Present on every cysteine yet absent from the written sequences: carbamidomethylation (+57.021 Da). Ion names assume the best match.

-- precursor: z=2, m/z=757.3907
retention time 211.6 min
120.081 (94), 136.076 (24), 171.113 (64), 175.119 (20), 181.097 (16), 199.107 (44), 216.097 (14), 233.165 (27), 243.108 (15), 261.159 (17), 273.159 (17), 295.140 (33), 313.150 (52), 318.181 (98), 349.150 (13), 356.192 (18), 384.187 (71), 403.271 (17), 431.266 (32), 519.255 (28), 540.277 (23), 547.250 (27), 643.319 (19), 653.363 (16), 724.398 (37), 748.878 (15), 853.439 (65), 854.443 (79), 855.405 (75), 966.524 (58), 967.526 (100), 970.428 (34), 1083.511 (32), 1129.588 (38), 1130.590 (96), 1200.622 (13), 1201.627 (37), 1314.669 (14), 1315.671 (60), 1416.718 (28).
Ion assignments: 243.108 is y2, 643.319 is y6, 855.405 is y8, 970.428 is y9, 1083.511 is y10, 171.113 is b2, 318.181 is b3, 431.266 is b4, 853.439 is b8-H2O, 403.271 is a4, 748.878 is precursor-NH3^2, 120.081 is imm. F
Call: GLFIIDPDGVIMHS
Probability correct: 98%
Chemical formula: C69H108N16O20S | Calculated monoisotopic mass: 1512.7647 Da | Precursor mass error: +1.4 ppm | Intensity explained: 35% | Cleavages seen: 7 of 13 | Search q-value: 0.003 | Precursor neutral mass: 1512.767 Da | Specificity: one end was not made by the enzyme

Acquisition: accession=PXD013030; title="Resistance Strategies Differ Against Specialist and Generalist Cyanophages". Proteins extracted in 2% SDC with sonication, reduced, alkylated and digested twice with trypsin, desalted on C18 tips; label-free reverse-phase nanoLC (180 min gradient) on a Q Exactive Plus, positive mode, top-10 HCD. The sample: organism: Synechococcus; treatment: cyanophage infection. Protein digestion was performed with trypsin. Ion dissociation was performed by HCD.